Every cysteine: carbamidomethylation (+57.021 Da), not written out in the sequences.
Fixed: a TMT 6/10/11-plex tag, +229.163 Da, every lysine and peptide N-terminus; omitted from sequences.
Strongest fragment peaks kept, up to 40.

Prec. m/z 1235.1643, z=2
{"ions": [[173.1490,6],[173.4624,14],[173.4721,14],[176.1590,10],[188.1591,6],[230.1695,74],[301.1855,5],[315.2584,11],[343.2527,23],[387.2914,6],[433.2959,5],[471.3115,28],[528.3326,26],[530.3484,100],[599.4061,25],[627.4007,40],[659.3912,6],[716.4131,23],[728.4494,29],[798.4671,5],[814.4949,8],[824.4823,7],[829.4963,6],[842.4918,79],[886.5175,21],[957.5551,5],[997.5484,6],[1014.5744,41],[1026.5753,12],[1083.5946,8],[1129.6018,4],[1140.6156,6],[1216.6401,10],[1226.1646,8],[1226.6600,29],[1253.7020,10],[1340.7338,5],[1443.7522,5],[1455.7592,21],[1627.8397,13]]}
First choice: unassigned

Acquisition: Sample species: Thermochaetoides thermophila. Experimental condition: strain: CGMCC 3.17990; material: mycelium; medium: CCM medium; time: 3 days growth; temperature: 30, 50 and 55 °C mixed in one TMT set; fraction: 2. Digest: trypsin. Instrument: Q Exactive Plus, HCD.